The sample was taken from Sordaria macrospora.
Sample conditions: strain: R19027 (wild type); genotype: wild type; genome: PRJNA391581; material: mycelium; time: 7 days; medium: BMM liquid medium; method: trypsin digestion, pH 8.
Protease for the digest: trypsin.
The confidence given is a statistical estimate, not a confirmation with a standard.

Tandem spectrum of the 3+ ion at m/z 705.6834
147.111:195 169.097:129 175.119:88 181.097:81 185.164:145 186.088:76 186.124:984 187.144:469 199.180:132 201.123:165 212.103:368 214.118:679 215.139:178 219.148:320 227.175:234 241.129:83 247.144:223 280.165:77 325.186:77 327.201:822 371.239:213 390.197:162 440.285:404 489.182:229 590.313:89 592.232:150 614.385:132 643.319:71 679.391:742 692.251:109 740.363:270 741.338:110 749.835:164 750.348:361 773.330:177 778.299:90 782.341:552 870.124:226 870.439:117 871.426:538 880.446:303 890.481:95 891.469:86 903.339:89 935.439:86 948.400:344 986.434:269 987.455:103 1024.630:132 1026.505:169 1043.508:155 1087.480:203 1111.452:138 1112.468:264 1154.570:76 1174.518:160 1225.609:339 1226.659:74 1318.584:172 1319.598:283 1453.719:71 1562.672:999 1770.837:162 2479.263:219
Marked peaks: {"1562.672": "y15", "186.124": "a2", "327.201": "b3", "214.118": "b2", "871.426": "y8", "440.285": "b4", "147.111": "y1", "773.330": "y15-NH3^2", "1318.584": "y13", "390.197": "y3", "1770.837": "y17-H2O", "1174.518": "y11", "590.313": "y5"}
Proposed sequence: NVLLLPM(+15.99)GSSTDGAH(+15.99)SINEK (medium)
Neutral mass: 2114.028 Da